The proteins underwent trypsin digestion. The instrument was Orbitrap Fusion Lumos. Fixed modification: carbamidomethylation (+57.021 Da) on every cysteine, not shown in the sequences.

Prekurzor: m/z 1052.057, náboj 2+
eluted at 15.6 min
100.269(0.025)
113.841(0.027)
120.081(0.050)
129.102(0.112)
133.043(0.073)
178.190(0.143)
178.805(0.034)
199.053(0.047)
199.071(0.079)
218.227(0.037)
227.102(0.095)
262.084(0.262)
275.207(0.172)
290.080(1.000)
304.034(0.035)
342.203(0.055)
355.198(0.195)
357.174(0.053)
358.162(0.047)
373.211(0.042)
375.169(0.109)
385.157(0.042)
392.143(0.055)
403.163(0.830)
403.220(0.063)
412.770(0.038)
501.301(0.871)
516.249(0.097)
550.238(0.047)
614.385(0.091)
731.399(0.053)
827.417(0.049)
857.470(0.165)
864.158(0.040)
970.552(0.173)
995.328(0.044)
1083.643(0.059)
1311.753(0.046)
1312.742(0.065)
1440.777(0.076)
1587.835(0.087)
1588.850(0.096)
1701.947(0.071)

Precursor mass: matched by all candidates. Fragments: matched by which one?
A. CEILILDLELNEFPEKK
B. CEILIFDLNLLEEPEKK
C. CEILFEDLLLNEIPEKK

C

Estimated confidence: 0.99
Peak labels:
m/z 120.081: imm. F
m/z 129.102: y1-H2O
m/z 133.043: a1
m/z 227.102: internal PE
m/z 262.084: a2
m/z 275.207: y2
m/z 290.080: b2
m/z 342.203: internal DLL
m/z 355.198: internal PEK
m/z 357.174: internal LNE
m/z 358.162: internal EDL
m/z 375.169: a3
m/z 385.157: b3-H2O
m/z 392.143: internal FED
m/z 403.163: b3
m/z 501.301: y4
m/z 516.249: b4
m/z 614.385: y5
m/z 857.470: y7
m/z 970.552: y8
m/z 1083.643: y9
m/z 1311.753: y11
m/z 1440.777: y12